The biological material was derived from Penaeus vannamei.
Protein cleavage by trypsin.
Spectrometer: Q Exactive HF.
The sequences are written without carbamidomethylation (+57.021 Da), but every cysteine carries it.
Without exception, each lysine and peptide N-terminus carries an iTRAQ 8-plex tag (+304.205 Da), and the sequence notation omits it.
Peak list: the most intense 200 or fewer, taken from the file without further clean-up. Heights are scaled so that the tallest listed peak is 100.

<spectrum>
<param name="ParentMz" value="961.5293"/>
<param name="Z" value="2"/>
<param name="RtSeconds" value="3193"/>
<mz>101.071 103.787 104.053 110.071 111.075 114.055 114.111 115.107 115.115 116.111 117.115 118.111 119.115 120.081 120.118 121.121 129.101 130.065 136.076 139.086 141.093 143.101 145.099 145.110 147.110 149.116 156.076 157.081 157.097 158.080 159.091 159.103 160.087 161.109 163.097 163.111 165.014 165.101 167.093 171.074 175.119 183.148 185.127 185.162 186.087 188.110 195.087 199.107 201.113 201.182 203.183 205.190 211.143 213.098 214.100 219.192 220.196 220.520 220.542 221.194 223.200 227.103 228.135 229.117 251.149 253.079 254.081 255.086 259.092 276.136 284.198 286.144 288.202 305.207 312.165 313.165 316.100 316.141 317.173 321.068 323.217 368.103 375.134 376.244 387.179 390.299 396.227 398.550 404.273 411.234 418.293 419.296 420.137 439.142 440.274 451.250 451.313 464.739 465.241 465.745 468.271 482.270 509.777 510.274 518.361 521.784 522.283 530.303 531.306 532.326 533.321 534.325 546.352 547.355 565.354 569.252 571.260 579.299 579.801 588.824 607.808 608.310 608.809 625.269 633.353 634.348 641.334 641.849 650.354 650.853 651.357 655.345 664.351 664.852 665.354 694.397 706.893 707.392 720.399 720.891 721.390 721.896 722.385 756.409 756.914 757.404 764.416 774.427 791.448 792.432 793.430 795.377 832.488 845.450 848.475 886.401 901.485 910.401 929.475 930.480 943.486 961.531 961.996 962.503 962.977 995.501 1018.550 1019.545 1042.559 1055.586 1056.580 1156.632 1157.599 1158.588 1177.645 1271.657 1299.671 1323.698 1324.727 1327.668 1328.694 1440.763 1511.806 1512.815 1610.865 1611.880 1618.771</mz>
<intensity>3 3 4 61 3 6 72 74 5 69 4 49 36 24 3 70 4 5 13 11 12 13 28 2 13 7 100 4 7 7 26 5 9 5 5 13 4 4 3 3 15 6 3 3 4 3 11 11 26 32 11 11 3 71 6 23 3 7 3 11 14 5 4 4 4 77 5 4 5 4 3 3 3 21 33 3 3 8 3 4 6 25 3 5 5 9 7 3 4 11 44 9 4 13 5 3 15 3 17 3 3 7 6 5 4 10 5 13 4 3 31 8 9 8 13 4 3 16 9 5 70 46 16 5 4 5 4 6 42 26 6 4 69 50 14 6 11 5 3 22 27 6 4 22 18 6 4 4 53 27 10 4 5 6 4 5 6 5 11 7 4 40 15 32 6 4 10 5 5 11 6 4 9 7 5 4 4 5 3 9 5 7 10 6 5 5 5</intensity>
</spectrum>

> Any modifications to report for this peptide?
No, none to report.

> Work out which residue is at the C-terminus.
H, histidine.

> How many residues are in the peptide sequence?
Residue count: 16.

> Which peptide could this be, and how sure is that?
IDMGAHLDGLIAVVGH [0.99]

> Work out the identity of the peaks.
- y1, 156.076
- y2, 213.098
- y3, 312.165
- y4, 411.234
- y5, 482.270
- b1, 418.293
- b2, 533.321
- b3, 664.351
- b4, 721.390
- b5, 792.432
- b6, 929.475
- b7, 1042.559
- b8, 1157.599
- b8^2, 579.299
- b9^2, 607.808
- b10, 1327.668
- b11, 1440.763
- b11^2, 720.891
- b12, 1511.806
- b12^2, 756.409
- b13, 1610.865
- y2-H2O, 195.087
- b10-H2O^2, 655.345
- a1, 390.299
- a6, 901.485
- internal VG-CO, 129.101
- internal VG, 157.097
- internal IA, 185.127
- internal LD, 229.117
- internal HL, 251.149
- internal GLI, 284.198
- internal DMGA, 375.134
- immonium M, 104.053
- immonium H, 110.071
- tag reporter, 114.111
- tag reporter, 115.107
- tag reporter, 115.115
- tag reporter, 116.111
- tag reporter, 117.115
- tag reporter, 118.111
- tag reporter, 119.115
- tag reporter, 120.118
- tag reporter, 121.121
- immonium H isotope, 111.075
- y1 isotope, 157.081
- y2 isotope, 214.100
- b1 isotope, 419.296
- b2 isotope, 534.325
- b8^2 isotope, 579.801
- b9^2 isotope, 608.310
- b9^2 2nd isotope, 608.809
- b3 isotope, 665.354
- b12^2 isotope, 756.914
- b5 isotope, 793.430
- b6 isotope, 930.480
- b12 isotope, 1512.815
- b13 isotope, 1611.880

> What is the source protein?
Putative proliferation-associated protein 2G4 (C7M84_017621, A0A3R7QDZ5), residues 105 to 120 (not unique: other genes encoding it, 1).

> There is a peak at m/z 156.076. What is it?
The signal at m/z 156.076 corresponds to y1, namely the last residue (H), charge 1+.

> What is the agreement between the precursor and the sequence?
The deviation from the calculated m/z of 961.5272 is +2.2 ppm.